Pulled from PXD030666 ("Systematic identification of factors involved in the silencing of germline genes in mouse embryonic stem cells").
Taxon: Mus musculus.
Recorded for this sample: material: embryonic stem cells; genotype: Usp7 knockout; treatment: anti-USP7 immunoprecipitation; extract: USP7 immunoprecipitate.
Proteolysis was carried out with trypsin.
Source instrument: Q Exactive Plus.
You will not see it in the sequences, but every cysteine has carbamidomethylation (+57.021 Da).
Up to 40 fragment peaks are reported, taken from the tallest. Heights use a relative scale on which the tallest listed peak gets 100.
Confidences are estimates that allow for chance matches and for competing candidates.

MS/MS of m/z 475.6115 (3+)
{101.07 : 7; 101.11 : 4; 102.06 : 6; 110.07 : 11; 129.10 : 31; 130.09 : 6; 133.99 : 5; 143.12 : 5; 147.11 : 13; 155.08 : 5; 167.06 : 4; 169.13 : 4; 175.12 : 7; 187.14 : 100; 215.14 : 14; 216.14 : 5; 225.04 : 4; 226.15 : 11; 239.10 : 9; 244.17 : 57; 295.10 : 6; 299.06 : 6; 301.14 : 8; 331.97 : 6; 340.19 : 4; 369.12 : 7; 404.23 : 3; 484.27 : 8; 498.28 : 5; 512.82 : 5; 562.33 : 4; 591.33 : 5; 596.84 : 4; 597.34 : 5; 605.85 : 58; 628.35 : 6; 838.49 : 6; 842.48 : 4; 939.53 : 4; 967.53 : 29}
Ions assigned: [(147.11, "y1 +K"), (244.17, "y2 +P"), (498.28, "y9^2"), (562.33, "y10^2 +K"), (605.85, "y11^2 +S"), (404.23, "y11^3"), (215.14, "b2 +TI"), (842.48, "b8"), (939.53, "b9 +P"), (591.33, "b11^2 +LE"), (129.10, "y1-18"), (130.09, "y1-17"), (226.15, "y2-18"), (596.84, "y11-18^2"), (597.34, "y11-17^2"), (187.14, "a2"), (216.14, "int(SK)"), (340.19, "int(PLE)"), (101.07, "immonium Q"), (101.11, "immonium K"), (102.06, "immonium E")]
Peptide call: TISKARGQPLEPK
Probability correct: 99%
Modified residues: none
Precursor mass error: -1.4 ppm
Intensity explained: 72%
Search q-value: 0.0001
Observed mass: 1423.813 Da